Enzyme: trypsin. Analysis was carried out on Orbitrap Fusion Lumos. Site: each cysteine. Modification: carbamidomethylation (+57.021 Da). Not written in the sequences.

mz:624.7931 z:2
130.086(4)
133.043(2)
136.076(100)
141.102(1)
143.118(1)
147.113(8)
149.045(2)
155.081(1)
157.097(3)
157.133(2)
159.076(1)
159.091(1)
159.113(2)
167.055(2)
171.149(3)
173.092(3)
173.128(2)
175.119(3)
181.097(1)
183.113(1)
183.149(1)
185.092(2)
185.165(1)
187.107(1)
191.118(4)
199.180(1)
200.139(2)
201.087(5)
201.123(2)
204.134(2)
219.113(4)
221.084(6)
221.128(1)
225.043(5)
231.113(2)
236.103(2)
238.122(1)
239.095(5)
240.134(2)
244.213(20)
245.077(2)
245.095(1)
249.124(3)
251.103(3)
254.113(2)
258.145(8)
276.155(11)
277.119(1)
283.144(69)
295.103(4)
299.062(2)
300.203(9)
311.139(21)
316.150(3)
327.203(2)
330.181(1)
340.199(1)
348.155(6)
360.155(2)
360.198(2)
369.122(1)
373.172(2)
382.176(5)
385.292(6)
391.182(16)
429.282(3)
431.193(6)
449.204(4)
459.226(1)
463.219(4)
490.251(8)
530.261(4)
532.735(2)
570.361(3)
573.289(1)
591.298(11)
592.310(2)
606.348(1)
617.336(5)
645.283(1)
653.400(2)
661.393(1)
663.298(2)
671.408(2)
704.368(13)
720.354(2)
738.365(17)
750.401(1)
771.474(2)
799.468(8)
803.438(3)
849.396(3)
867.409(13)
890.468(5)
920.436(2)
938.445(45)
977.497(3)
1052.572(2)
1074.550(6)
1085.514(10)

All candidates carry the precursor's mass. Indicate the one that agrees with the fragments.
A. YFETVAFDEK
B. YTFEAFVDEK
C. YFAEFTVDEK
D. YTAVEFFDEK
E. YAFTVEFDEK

C: YFAEFTVDEK. A count of matched b and y ions gives 6 for A, 5 for B, 11 for C, 4 for D and 6 for E.

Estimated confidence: confident
Assignments: imm. Y at 136.08, a(2) at 283.14, y(8) at 938.45, b(2) at 311.14, y(6) at 738.37, y(3) at 391.18, y(7) at 867.41, y(5) at 591.30, y(2) at 276.16, y(9) at 1085.51, y(1) at 147.11, y(4) at 490.25, y(2)-H2O at 258.15, FAE internal at 348.16, b(3) at 382.18, AE internal at 201.09, y(1)-NH3 at 130.09, AEFT internal at 449.20, FA-CO internal at 191.12, FA internal at 219.11, FTVD internal at 463.22, FT internal at 249.12, AE-CO internal at 173.09, y(7)-H2O at 849.40, TVD internal at 316.15, TV internal at 201.12, y(8)-H2O at 920.44, TV-CO internal at 173.13, y(3)-H2O at 373.17, FT-H2O internal at 231.11, DE internal at 245.08, y(6)-H2O at 720.35, FT-CO internal at 221.13, TV-H2O internal at 183.11, EF internal at 277.12, y(5)-H2O at 573.29